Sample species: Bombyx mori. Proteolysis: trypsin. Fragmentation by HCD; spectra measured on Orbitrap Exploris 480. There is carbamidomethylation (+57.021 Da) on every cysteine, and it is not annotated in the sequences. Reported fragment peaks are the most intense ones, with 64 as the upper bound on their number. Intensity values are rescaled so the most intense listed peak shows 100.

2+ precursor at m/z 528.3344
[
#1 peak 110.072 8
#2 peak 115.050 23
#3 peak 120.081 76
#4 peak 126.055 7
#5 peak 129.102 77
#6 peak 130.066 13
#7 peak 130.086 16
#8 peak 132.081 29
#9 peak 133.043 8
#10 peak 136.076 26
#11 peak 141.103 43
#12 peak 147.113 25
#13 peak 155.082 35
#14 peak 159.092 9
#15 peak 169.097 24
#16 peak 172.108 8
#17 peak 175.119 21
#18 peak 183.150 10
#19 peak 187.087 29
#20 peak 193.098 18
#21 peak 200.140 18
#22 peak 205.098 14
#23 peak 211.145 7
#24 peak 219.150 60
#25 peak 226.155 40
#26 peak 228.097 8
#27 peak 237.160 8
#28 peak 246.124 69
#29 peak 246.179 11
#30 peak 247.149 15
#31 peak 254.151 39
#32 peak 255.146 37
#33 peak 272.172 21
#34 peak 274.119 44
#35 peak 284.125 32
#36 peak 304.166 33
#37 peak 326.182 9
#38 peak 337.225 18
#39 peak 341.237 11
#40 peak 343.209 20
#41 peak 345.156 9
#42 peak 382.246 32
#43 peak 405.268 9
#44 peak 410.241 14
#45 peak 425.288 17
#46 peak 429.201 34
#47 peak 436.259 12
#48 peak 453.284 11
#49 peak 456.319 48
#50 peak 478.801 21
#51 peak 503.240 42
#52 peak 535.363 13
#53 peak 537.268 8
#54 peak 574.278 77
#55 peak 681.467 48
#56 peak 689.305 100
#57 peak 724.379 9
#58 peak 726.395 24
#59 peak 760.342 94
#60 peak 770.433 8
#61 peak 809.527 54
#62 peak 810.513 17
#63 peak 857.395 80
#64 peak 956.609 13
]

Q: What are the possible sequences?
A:
#1 VFGAPKPIVK - 0.99

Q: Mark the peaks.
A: 147.113 -> y1 | 246.179 -> y2 | 456.319 -> y4 | 681.467 -> y6 | 341.237 -> y6(2+) | 809.527 -> y8 | 405.268 -> y8(2+) | 478.801 -> y9(2+) | 304.166 -> b3 | 129.102 -> y1-H2O | 130.086 -> y1-NH3 | 219.150 -> a2 | 535.363 -> int. PKPIV | 120.081 -> F immonium
Likely also present: SWAKPGVPADACAPR [z=3] - 175.119 -> y1 | 272.172 -> y2 | 274.119 -> b2 | 343.209 -> y3 | 345.156 -> b3 | 503.240 -> y4 | 574.278 -> y5 | 689.305 -> y6 | 726.395 -> b7 | 760.342 -> y7 | 857.395 -> y8